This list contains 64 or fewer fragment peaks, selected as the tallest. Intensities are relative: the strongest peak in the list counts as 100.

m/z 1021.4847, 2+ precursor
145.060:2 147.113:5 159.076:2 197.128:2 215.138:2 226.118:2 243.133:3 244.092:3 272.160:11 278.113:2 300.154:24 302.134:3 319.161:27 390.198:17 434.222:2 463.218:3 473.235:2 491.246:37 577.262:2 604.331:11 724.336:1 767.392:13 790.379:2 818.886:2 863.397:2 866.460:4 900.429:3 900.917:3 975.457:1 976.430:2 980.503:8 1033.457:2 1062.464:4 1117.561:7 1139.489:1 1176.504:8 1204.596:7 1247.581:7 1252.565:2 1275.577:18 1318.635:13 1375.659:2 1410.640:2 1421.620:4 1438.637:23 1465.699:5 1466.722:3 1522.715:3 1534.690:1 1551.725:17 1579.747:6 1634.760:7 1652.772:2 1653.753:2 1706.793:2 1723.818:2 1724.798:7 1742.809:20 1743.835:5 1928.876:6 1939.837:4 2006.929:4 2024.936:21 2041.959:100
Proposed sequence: IQFKDYAAWTQD(+57.02)EQNK (0.20); or IQFKDYAAWTQDE(+57.02)QNK (0.15)
The site of the modification is ambiguous.
Peak assignments, assuming the first: 147.113 = y1; 900.917 = y14++; 1247.581 = y10; 1410.640 = y11; 1653.753 = b13; 1928.876 = y15; 2041.959 = prec

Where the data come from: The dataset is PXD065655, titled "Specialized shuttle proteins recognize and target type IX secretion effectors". The biological material was derived from Flavobacterium johnsoniae. Conditions of this sample: strain: CJ1827 (streptomycin-resistant derivative of ATCC 17061); material: cell lysate; medium: Casitone Yeast Extract (CYE); extract: anti-GFP co-immunoprecipitation after DSSO cross-linking. Digest: trypsin. Spectrometer: Q Exactive Plus. Multiply charged fragments may be listed at their singly charged m/z, since the data were charge-deconvoluted.